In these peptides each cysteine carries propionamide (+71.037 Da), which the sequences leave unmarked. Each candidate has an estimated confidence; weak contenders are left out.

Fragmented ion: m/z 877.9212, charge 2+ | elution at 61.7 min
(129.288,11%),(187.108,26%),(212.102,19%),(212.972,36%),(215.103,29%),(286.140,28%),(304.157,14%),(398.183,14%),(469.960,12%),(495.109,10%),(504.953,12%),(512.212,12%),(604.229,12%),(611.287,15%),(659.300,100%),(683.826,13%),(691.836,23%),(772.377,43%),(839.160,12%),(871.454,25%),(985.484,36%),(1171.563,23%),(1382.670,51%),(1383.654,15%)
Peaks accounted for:
a2: 187.108
int. PN: 212.102
b2: 215.103
b3: 286.140
y2: 304.157
int. PNW: 398.183
y5: 659.300
y11++: 691.836
y6: 772.377
y7: 871.454
y8: 985.484
y9: 1171.563
y11: 1382.670
Top hit: DVASPNWNVLPEEER
Match confidence: 99%
Competing matches: nothing close
Modified residues: none; Explained intensity: 73%; Protein match: Tubulin-specific chaperone C (TBCC, Q3SZE9); Location: 326-340

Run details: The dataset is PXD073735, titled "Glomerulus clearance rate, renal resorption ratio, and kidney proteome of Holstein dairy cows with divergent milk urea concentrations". Sample species: Bos taurus. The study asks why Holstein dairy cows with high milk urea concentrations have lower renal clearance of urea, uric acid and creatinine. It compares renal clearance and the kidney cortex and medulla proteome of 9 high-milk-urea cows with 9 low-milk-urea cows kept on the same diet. Sample conditions: strain: German Holstein; material: kidney cortex and medulla; medium: total mixed ration, 15% crude protein. The enzyme used for digestion was trypsin. MS used: Q Exactive HF.